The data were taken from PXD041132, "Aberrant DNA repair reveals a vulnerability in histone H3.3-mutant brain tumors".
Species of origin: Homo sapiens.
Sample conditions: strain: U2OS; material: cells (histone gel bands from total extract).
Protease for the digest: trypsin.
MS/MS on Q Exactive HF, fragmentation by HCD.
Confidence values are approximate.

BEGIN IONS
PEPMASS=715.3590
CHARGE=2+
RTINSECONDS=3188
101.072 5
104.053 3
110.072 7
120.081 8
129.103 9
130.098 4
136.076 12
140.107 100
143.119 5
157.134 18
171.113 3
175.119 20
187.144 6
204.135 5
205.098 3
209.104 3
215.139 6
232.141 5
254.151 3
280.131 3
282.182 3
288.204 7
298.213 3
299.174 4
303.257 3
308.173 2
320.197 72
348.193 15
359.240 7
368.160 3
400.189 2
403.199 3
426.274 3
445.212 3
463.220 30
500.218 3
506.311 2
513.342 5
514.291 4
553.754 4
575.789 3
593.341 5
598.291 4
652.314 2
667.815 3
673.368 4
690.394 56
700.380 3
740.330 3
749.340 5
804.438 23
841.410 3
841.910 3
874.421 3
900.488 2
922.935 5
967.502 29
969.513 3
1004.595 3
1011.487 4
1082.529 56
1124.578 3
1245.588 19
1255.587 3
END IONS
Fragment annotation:
y1 +R: 175.119
y2 +I: 288.204
y3 +A: 359.240
y4 +F: 506.311
y5 +S: 593.341
y6 +P: 690.394
y7 +N: 804.438
y8 +Y: 967.502
y9 +D: 1082.529
y10 +Y: 1245.588
b2 +K[Propionyl]Y: 348.193
b3 +D: 463.220
b5 +YN: 740.330
y6-NH3: 673.368
b3-H2O: 445.212
a1: 157.134
a2: 320.197
internal-PSFA: 403.199
imm(F): 120.081
imm(Y): 136.076
Rank 1: K[Propionyl]YDYNPSFAIR - 90%
Intensity explained: 60%; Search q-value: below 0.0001; Precursor neutral mass: 1428.703 Da; Residues whose order the peaks leave open: none